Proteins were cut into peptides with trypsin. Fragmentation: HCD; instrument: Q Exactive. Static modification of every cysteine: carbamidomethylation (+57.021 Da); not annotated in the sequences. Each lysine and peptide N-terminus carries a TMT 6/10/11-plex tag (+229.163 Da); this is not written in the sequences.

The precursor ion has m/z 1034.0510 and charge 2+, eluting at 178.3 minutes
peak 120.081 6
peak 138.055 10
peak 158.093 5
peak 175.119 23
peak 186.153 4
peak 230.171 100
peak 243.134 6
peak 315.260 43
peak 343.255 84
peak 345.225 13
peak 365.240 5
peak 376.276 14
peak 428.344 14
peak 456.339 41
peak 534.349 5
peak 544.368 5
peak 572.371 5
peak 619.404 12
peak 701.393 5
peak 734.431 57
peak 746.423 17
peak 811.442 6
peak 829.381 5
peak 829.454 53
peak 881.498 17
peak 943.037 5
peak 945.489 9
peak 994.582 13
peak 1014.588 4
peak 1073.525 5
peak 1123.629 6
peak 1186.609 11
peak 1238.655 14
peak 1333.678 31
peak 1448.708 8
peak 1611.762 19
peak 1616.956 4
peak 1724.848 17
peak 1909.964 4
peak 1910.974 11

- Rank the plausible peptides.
  LIYDFIEDQGGLEAVR - 0.99

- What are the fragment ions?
  120.08 Imm-F | 158.09 y1-17 | 175.12 y1 | 230.17 whole tag | 243.13 int. IE | 315.26 a1 | 343.26 b1 | 345.23 y3 | 428.34 a2 | 456.34 b2 | 619.40 b3 | 701.39 y7 | 734.43 b4 | 811.44 y8-18 | 829.45 y8 | 881.50 b5 | 994.58 b6 | 1073.53 y10 | 1123.63 b7 | 1186.61 y11 | 1238.66 b8 | 1333.68 y12 | 1448.71 y13 | 1611.76 y14 | 1724.85 y15

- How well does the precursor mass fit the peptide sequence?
  Error in ppm: -0.6 (calculated m/z 1034.0516).

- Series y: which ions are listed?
  y1, y3, y7, y8, y10, y11, y12, y13, y14 and y15.

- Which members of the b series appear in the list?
  b1, b2, b3, b4, b5, b6, b7 and b8.

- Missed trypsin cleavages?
  No missed cleavages.